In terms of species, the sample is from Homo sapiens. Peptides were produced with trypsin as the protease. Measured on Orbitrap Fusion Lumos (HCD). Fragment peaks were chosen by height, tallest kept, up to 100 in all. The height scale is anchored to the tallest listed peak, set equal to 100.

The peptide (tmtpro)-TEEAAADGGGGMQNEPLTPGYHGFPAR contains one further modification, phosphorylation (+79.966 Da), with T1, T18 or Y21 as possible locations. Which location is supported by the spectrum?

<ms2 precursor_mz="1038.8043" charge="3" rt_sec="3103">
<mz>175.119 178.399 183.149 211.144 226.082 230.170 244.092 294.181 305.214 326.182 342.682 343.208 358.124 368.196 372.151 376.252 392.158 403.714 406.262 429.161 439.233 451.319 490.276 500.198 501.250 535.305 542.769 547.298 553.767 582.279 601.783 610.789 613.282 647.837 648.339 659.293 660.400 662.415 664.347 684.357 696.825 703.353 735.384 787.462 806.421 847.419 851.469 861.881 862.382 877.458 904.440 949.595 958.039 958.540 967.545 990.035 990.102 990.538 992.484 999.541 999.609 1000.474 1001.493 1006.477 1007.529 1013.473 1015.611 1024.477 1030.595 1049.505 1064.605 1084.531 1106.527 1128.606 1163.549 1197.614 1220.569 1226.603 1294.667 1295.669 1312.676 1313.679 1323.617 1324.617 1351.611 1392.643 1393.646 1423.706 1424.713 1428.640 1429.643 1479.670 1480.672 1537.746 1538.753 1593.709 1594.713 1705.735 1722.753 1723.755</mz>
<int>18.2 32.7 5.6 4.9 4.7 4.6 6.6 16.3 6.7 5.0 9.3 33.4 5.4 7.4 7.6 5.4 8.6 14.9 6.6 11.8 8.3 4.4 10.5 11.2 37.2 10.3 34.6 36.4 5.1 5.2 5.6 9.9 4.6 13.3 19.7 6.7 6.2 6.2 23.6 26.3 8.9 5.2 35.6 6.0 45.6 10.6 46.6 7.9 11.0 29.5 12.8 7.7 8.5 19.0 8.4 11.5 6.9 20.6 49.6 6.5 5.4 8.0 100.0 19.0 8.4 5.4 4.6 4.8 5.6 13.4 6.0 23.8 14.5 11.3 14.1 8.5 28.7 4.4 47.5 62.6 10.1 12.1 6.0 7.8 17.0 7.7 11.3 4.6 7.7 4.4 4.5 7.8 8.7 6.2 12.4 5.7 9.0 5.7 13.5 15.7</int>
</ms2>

Checked against y9++ at 501.250, y8 at 904.440 and y9 at 1001.493: T18 fits, no fit for Y21. A fit to b4 at 735.384, b5 at 806.421 and b7 at 992.484 is obtained with T18 and not with T1. The answer is T18, corresponding to (tmtpro)-TEEAAADGGGGMQNEPLT(ph)PGYHGFPAR.

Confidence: 99%
Ions assigned: 175.119: y1, 183.149: int PL-CO, 211.144: int PL, 226.082: int NE-H2O, 244.092: int NE, 305.214: cleaved tag, 326.182: y3-NH3, 342.682: y6++, 343.208: y3, 372.151: int QNE, 392.158: int PLT(ph), 406.262: b1, 490.276: y4, 501.250: y9++, 535.305: b2, 542.769: y10-H3PO4++, 547.298: y5, 647.837: y12-H3PO4++, 648.339: y12-H3PO4++ M+1, 659.293: int PGYHGF, 664.347: b3, 684.357: y6, 696.825: y12++, 735.384: b4, 806.421: b5, 847.419: y7, 877.458: b6, 904.440: y8, 992.484: b7, 1001.493: y9, 1049.505: b8, 1084.531: y10-H3PO4, 1106.527: b9, 1163.549: b10, 1197.614: y11-H3PO4, 1220.569: b11, 1294.667: y12-H3PO4, 1295.669: y12-H3PO4 M+1, 1323.617: a12, 1324.617: a12 M+1, 1351.611: b12, 1392.643: y12, 1393.646: y12 M+1, 1423.706: y13-H3PO4, 1424.713: y13-H3PO4 M+1, 1479.670: b13, 1480.672: b13 M+1, 1537.746: y14-H3PO4, 1593.709: b14, 1594.713: b14 M+1, 1705.735: b15-NH3, 1722.753: b15, 1723.755: b15 M+1